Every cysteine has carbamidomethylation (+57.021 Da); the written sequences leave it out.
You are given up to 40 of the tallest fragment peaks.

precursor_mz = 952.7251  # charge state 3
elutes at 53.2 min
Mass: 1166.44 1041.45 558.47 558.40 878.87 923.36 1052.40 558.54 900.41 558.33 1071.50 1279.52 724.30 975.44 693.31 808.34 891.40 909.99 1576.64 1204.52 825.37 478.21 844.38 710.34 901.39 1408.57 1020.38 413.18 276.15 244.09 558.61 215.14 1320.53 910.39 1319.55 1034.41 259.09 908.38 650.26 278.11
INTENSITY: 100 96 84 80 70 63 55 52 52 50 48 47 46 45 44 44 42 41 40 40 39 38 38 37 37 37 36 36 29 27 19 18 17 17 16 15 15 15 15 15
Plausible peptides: {"HSTSPSLDSEYNEELNEDDSQSDEK picked at isotope +1": 0.90}
Mods: none | Chemical formula: C114H171N31O55 | Monoisotopic mass: 2854.1537 Da | Bond coverage: 14 of 24 | Source protein: Replication factor C subunit 1 (RFC1, P35251) | Location: 1085-1109 | Protein's organism: Homo sapiens | Observed mass: 2855.153 Da (M+1 peak) | Order not shown by the fragments: H1-S4, P5-L7, S9-E10, N12-E13, S20-Q21, S22-D23, E24-K25
Interpreted peaks: 244.09 is int(NE), 259.09 is int(EE), 276.15 is y_2, 278.11 is int(YN), 413.18 is b_4, 478.21 is y_4, 693.31 is y_6, 710.34 is b_7, 724.30 is b_13²⁺, 808.34 is y_7, 825.37 is b_8, 923.36 is y_8, 1041.45 is b_10, 1052.40 is y_9, 1166.44 is y_10, 1204.52 is b_11, 1279.52 is y_11, 1408.57 is y_12, 1576.64 is b_14

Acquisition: The specimen is from Homo sapiens. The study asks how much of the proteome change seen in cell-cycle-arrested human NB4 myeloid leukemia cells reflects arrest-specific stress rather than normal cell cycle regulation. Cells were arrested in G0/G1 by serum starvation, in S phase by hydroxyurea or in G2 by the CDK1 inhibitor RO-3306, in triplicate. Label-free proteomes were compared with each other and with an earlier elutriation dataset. Conditions of this sample: strain: NB4; material: cells; medium: RPMI-1640; method: label-free nanoLC-MS/MS, Q Exactive, Top10 HCD. Protease used: trypsin. The peptide ions were fragmented by HCD.